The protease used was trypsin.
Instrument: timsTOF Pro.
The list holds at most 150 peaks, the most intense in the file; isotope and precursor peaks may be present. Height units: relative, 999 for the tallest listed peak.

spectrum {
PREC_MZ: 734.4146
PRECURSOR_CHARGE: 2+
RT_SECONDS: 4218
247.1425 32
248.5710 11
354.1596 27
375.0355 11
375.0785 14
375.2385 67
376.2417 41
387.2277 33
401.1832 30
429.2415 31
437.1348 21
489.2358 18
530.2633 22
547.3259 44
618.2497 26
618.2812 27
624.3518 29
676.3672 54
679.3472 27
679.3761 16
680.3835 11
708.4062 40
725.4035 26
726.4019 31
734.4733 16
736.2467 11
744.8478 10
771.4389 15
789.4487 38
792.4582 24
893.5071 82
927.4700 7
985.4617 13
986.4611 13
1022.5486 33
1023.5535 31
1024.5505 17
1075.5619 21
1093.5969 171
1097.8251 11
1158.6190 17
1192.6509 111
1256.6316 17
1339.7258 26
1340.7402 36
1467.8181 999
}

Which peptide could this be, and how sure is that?
  KFVAETIYEIVR 99%

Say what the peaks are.
375.2385: b3; 676.3672: b6; 679.3761: y5; 680.3835: y5 isotope; 725.4035: precursor-H2O²⁺; 771.4389: b7-H2O; 789.4487: b7; 792.4582: y6; 893.5071: y7; 1022.5486: y8; 1023.5535: y8 isotope; 1024.5505: y8 2nd isotope; 1093.5969: y9; 1192.6509: y10; 1339.7258: y11; 1340.7402: y11 isotope; 1467.8181: precursor

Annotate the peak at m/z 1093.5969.
The peak at m/z 1093.5969 comes from y9, that is, the last 9 residues (AETIYEIVR), charge 1+.

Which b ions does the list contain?
b3, b6 and b7.

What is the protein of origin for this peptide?
16S rRNA (Cytosine967-C5)-methyltransferase (SAMN05444388_102336, A0A1M5J1I5), residues 45 to 56 (shared; other genes: 1).

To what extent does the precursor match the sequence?
The theoretical value, m/z 734.4139, yields a relative error of +0.9 ppm.